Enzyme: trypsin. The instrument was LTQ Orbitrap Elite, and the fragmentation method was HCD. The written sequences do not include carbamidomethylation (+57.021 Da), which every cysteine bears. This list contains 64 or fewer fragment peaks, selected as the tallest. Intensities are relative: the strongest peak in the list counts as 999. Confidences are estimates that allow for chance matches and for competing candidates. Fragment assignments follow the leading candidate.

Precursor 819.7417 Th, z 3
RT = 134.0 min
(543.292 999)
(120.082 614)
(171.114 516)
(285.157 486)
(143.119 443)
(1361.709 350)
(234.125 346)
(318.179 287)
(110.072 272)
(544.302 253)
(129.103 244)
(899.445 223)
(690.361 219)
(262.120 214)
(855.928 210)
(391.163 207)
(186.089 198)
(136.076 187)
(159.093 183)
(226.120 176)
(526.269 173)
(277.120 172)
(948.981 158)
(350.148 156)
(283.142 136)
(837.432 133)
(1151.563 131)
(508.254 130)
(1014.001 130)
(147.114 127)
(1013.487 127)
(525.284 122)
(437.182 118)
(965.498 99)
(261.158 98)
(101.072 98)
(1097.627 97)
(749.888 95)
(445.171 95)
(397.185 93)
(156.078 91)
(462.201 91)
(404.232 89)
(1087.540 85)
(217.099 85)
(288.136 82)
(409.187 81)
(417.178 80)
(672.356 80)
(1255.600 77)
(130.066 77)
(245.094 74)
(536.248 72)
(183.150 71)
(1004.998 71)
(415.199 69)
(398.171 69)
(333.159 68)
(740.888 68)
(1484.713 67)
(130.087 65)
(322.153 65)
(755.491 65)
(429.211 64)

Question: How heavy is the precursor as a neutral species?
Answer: The m/z less the proton mass (1.00728), all multiplied by 3, is 2456.203 Da.

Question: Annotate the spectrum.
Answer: 147.114 = y1 +K; 261.158 = y2 +N; 318.179 = y3 +G; 543.292 = y5 +PQ; 690.361 = y6 +F; 837.432 = y7 +F; 965.498 = y8 +Q; 1151.563 = y9 +W; 1361.709 = y11 +PL; 749.888 = y12(2+) +H; 855.928 = y14(2+) +PD; 899.445 = y15(2+) +S; 948.981 = y16(2+) +V; 171.114 = b2 +VA; 285.157 = b3 +N; 129.103 = y1-H2O; 130.087 = y1-NH3; 429.211 = y4-NH3; 526.269 = y5-NH3; 415.199 = b4-NH3; 143.119 = a2; 186.089 = internal AN; 226.120 = internal PQ; 234.125 = internal NF-CO; 262.120 = internal NF; 277.120 = internal FE; 283.142 = internal PQG; 333.159 = internal ANF; 350.148 = internal PDH; 391.163 = internal NFE; 397.185 = internal PQGN; 437.182 = internal SPDH; 462.201 = internal ANFE; 525.284 = internal PLWQ; 672.356 = internal PLWQF; 101.072 = immonium Q; 110.072 = immonium H; 120.082 = immonium F; 159.093 = immonium W

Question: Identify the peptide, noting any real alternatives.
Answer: VANFEVSPDHPLWQFFPQGNK
Match probability: 0.99
Lower-ranked matches: none in contention

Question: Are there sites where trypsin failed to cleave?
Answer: Count: 0.

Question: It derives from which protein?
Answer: Large ribosomal subunit protein uL29m (MRPL4, Q59RP7), residues 41 to 61.